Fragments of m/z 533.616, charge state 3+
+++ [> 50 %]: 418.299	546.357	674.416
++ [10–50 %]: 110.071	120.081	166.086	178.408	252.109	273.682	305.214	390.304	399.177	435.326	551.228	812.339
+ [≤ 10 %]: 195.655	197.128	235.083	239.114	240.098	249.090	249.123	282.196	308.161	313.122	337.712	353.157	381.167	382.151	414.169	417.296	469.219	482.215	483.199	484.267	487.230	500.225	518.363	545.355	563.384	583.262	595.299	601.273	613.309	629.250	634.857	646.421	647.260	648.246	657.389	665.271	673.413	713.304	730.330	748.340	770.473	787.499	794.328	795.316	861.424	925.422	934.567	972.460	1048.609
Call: [TMTpro]-LQQLFNHTM[Oxidation]F 0.99
Molecular formula: C67[13C]7H112N16[15N]2O19S
Bond coverage: 9 of 9
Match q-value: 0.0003
Stretches of unproven order: none
What each peak is: 110.071 imm. H, 120.081 imm. F, 166.086 y1, 239.114 int(HT), 249.090 int(TM[Oxidation]), 249.123 y2-CH4SO, 252.109 int(NH), 305.214 whole tag, 313.122 y2, 353.157 int(NHT), 390.304 a1, 399.177 int(FNH), 414.169 y3, 418.299 b1, 487.230 y4-CH4SO, 500.225 int(FNHT), 518.363 a2, 546.357 b2, 551.228 y4, 601.273 y5-CH4SO, 634.857 b8-H2O^2+, 646.421 a3, 647.260 y5-H2O, 648.246 y5-NH3, 657.389 b3-NH3, 665.271 y5, 674.416 b3, 748.340 y6-CH4SO, 770.473 b4-NH3, 787.499 b4, 794.328 y6-H2O, 795.316 y6-NH3, 812.339 y6, 861.424 y7-CH4SO, 925.422 y7, 934.567 b5, 1048.609 b6

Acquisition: Taxonomy: Homo sapiens. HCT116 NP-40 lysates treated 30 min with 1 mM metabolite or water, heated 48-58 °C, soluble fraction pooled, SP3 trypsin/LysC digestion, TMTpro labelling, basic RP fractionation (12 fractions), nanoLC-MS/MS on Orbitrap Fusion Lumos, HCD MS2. Conditions of this sample: strain: HCT116; material: cell lysate; extract: soluble fraction after 48-58 °C heat gradient; multiplexed treatments: water control, O-acetyl-ADP-ribose, ADP-ribose, nicotinamide, NAD, AMP (1 mM each). Proteins were proteolysed with trypsin. Note that the data were acquired on Orbitrap Fusion Lumos with HCD fragmentation.